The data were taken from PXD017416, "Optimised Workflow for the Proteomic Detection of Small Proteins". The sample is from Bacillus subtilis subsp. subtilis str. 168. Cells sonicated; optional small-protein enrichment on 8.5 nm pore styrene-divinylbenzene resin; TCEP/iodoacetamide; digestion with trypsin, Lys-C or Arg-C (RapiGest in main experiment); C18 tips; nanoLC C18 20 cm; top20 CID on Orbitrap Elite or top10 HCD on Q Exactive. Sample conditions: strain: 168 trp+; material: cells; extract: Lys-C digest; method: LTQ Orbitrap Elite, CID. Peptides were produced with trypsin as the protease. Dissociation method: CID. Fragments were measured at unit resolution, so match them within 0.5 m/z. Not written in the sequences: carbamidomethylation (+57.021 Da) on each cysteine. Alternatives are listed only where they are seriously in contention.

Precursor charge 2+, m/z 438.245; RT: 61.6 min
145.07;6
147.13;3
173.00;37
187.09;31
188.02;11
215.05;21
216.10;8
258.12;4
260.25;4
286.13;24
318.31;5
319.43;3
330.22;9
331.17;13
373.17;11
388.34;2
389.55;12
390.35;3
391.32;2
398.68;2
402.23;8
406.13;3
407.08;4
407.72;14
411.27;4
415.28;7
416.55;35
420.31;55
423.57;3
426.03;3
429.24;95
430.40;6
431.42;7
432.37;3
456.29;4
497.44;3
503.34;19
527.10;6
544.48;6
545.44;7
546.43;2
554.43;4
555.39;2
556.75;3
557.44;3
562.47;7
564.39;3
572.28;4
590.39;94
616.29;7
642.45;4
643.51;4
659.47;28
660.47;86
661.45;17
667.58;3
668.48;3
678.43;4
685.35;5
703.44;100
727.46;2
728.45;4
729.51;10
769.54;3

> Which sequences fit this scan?
[Carbamyl]-EISTAALK
Probability: 85%

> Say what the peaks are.
a1 145.07
y1 147.13
b1 173.00
a2 258.12
y2 260.25
b2 286.13
y3 331.17
b3 373.17
y4 402.23
parent-H2O 2+ 429.24
b4-H2O 456.29
y5 503.34
y6-H2O 572.28
y6 590.39
b6 616.29
y7-H2O 685.35
y7 703.44
b7 729.51

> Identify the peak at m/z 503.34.
mz=503.34; ion=y5; description=the last 5 residues (TAALK), charge 1+

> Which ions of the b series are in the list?
b1, b2, b3, b6 and b7.

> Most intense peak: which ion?
Peak m/z 703.44 -> y7: the last 7 residues (ISTAALK), charge 1+.

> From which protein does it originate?
Putative sulfurtransferase YtwF (ytwF, O32072), residues 5 to 12.